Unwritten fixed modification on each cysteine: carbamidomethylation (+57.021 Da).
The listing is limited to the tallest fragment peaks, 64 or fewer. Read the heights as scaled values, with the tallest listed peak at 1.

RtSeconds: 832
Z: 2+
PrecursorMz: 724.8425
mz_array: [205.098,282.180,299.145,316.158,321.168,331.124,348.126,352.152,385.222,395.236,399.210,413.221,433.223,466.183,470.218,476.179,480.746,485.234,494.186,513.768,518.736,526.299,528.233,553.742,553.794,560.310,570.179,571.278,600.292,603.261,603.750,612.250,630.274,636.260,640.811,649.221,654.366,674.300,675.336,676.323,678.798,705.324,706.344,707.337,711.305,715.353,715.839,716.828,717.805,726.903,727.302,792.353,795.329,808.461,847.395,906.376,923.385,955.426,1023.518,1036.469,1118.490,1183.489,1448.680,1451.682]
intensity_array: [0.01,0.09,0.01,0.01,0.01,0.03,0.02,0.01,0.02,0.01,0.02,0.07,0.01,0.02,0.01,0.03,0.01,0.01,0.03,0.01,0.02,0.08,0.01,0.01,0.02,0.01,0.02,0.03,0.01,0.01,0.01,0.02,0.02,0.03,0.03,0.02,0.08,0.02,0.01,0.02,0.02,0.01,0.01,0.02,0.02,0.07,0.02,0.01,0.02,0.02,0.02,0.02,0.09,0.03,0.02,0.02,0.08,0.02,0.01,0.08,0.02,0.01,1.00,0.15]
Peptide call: PALMIQGTCSDAGK [fair]
Marked peaks: 1448.68 -> p | 795.33 -> y8 | 282.18 -> b3 | 923.39 -> y9 | 526.30 -> b5 | 654.37 -> b6 | 1036.47 -> y10 | 413.22 -> b4 | 640.81 -> y12++ | 331.12 -> int(SDAG) | 518.74 -> y10++ | 676.32 -> y13++ | 715.84 -> p-H2O++ | 955.43 -> b9-NH3

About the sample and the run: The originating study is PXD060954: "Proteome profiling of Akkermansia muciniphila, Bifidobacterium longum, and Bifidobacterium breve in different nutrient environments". The biological material was derived from Akkermansia muciniphila ATCC BAA-835. Cell pellets lysed in 8 M urea, reduced, FASP alkylation and trypsin digestion, C18 ZipTip desalting; nanoElute C18 (25 cm Aurora) separation on a timsTOF Pro in positive DDA-PASEF mode; spectral counting (NSAF) quantification. Enzyme: trypsin. Recorded on timsTOF Pro.